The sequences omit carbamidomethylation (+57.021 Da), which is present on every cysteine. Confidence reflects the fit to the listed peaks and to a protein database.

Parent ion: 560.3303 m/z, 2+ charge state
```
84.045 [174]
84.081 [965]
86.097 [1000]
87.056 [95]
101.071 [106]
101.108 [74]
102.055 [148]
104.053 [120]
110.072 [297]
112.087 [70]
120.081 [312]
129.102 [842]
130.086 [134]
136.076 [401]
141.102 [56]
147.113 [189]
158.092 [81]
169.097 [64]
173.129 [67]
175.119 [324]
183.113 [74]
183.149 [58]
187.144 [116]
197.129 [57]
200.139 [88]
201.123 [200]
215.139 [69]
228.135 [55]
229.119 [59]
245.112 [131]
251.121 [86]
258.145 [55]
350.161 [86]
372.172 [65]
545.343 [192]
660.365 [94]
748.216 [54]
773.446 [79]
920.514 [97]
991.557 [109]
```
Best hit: KAFLDVGITR
Reliability: 0.99
Modified residues: none
Explained intensity: 48%
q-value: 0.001
Precursor neutral mass: 1118.646 Da
Cleavage: one end was not made by the enzyme
Order not shown by the fragments: V6-T9
Peaks accounted for:
```
84.045 [174] (n/a)
84.081 [965] (immonium K-NH3)
86.097 [1000] (immonium L/I)
87.056 [95] (n/a)
101.071 [106] (n/a)
101.108 [74] (a1)
102.055 [148] (n/a)
104.053 [120] (n/a)
110.072 [297] (n/a)
112.087 [70] (immonium R-NH3)
120.081 [312] (immonium F)
129.102 [842] (n/a)
130.086 [134] (n/a)
136.076 [401] (n/a)
141.102 [56] (n/a)
147.113 [189] (n/a)
158.092 [81] (y1-NH3)
169.097 [64] (n/a)
173.129 [67] (n/a)
175.119 [324] (y1)
183.113 [74] (b2-NH3)
183.149 [58] (n/a)
187.144 [116] (n/a)
197.129 [57] (n/a)
200.139 [88] (b2)
201.123 [200] (n/a)
215.139 [69] (n/a)
228.135 [55] (n/a)
229.119 [59] (n/a)
245.112 [131] (n/a)
251.121 [86] (n/a)
258.145 [55] (n/a)
350.161 [86] (n/a)
372.172 [65] (n/a)
545.343 [192] (y5)
660.365 [94] (y6)
748.216 [54] (n/a)
773.446 [79] (y7)
920.514 [97] (y8)
991.557 [109] (y9)
```

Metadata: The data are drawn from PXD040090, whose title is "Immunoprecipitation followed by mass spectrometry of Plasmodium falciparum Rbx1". Derived from Plasmodium falciparum 3D7. Enzymatic digestion was performed using trypsin. Run on Q Exactive HF, fragmented with HCD.